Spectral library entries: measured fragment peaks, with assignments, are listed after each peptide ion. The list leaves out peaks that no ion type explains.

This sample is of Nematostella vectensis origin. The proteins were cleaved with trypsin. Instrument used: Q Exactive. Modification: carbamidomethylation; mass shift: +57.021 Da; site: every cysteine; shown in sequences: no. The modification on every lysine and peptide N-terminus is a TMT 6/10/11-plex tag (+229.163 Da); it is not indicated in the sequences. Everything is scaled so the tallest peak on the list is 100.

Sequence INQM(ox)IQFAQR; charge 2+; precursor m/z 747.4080
* 230.169=100 <whole tag>
* 175.118=51 <y1>
* 1087.561=44 <y9-64>
* 343.253=33 <b1>
* 315.258=30 <a1>
* 909.532=24 <b6-64>
* 668.390=19 <b4-64>
* 120.081=17 <imm. F>
* 585.353=17 <b3>
* 457.296=16 <b2>
* 781.473=14 <b5-64>
* 845.463=13 <b5>
* 973.522=13 <b6>
* 557.358=12 <a3>
* 286.150=10 <y2-17>
* 101.071=9 <imm. Q>
* 762.422=9 <y6>
* 1127.636=9 <b8-64>
* 1056.600=9 <b7-64>
* 732.388=8 <b4>
* 429.301=7 <a2>
* 374.213=7 <y3>
* 112.087=7 <imm. R-17>
* 649.339=6 <y5>
* 357.186=6 <y3-17>
* 521.280=6 <y4>
* 158.092=6 <y1-17>
* 303.176=5 <y2>
Confidence: 99%

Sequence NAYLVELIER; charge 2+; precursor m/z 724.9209
* 175.118=100 <y1>
* 230.169=72 <whole tag>
* 919.505=57 <b6>
* 691.395=50 <b4>
* 415.249=28 <b2>
* 578.312=28 <b3>
* 790.463=28 <b5>
* 344.211=27 <b1>
* 1032.589=26 <b7>
* 136.075=24 <imm. Y>
* 530.327=22 <y4>
* 1105.619=22 <y9>
* 1034.584=20 <y8>
* 716.406=17 <precursor-17^2>
* 102.055=15 <imm. E>
* 316.218=13 <a1>
* 229.118=12 <internal VE>
* 112.087=12 <imm. R-17>
* 287.134=12 <y2-17>
* 387.254=11 <a2>
* 871.521=10 <y7>
* 758.435=10 <y6>
* 304.161=9 <y2>
* 659.372=8 <y5>
* 550.318=8 <a3>
* 243.132=6 <internal EL>
* 235.107=5 <internal AY>
* 342.201=5 <internal LVE>
* 417.243=5 <y3>
* 1145.668=5 <b8>
* 157.108=5 <y1-18>
* 400.218=5 <y3-17>
* 715.908=5 <precursor-18^2>
* 663.404=4 <a4>
Confidence: 99%

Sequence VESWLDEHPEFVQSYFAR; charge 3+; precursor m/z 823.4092
* 110.071=100 <imm. H>
* 1243.606=56 <y10>
* 959.500=44 <b6>
* 1088.542=29 <b7>
* 731.390=18 <b4>
* 1017.511=17 <y8>
* 227.102=16 <internal PE>
* 175.118=12 <y1>
* 771.375=11 <y6>
* 1225.599=11 <b8>
* 267.108=11 <internal EH>
* 545.311=11 <b3>
* 230.169=11 <whole tag>
* 870.443=10 <y7>
* 1146.554=10 <y9>
* 199.107=10 <internal PE-28>
* 374.170=9 <internal PEF>
* 458.280=9 <b2>
* 249.097=9 <internal EH-18>
* 844.473=9 <b5>
* 120.081=8 <imm. F>
* 329.237=7 <b1>
* 643.317=7 <y5>
* 703.395=6 <a4>
* 102.055=6 <imm. E>
* 1197.606=6 <a8>
* 1060.547=6 <a7>
* 159.091=5 <imm. W>
* 1451.695=4 <b10>
* 301.242=4 <a1>
* 1362.653=4 <y11-18>
* 136.075=4 <imm. Y>
* 713.379=4 <b4-18>
* 235.118=3 <internal HP>
* 1380.663=3 <y11>
* 229.118=3 <internal LD>
* 473.238=3 <internal PEFV>
* 556.286=3 <y4>
* 239.113=3 <internal EH-28>
* 1598.762=2 <b11>
* 393.223=2 <y3>
* 245.076=2 <internal DE>
* 246.155=2 <y2>
* 1423.699=2 <a10>
* 1207.587=2 <b8-18>
* 754.348=2 <y6-17>
* 158.092=2 <y1-17>
* 1570.770=2 <a11>
* 601.297=2 <internal PEFVQ>
* 1697.835=2 <b12>
* 1128.543=2 <y9-18>
* 376.197=2 <y3-17>
* 816.479=2 <a5>
* 112.087=2 <imm. R-17>
Confidence: 99%